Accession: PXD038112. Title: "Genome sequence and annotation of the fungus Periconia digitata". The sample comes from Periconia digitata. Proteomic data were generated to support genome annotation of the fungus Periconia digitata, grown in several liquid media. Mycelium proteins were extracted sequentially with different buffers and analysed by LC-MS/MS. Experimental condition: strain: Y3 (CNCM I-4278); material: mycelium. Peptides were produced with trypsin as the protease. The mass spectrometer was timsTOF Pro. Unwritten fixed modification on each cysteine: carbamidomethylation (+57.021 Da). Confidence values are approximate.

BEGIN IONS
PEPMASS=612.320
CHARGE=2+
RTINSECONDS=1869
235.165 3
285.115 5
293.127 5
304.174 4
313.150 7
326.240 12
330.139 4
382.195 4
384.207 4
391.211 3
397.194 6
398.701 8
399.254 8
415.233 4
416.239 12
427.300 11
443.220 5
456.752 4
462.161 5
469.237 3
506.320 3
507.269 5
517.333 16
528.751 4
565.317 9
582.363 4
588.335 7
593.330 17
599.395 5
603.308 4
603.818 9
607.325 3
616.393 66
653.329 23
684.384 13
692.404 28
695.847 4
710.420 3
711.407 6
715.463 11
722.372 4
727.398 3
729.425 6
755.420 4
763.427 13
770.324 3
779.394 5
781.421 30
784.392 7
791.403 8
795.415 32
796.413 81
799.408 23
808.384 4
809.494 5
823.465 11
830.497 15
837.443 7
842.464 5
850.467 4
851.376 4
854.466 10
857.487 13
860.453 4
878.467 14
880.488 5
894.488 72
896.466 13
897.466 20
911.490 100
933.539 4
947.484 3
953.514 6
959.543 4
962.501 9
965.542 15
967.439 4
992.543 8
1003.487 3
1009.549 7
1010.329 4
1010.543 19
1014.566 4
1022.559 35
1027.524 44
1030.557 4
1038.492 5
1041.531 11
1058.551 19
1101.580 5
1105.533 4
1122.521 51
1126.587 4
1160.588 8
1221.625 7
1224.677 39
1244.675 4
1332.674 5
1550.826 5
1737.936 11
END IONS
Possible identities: {"SNGALKPSVGFF": "firm"}
Modifications: none
Elemental formula: C57H86N14O16
Matched intensity: 29%
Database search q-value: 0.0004
Species: Periconia digitata
Measured neutral mass: 1222.625 Da
Cleavage: one end was not made by the enzyme
Residues the ladder does not order: S1-N2, P7-S8
Peak annotations: b10 (911.490); y8 (894.488); y10 (1022.559); y7 (781.421); y6 (653.329); b11 (1058.551); y9 (965.542); b11-NH3 (1041.531); b9 (854.466); parent-NH3++ (603.818); b9-NH3 (837.443); y2 (313.150); b5 (443.220); parent-H2O++ (603.308); a11 (1030.557); b4 (330.139); y4 (469.237); y7++ (391.211)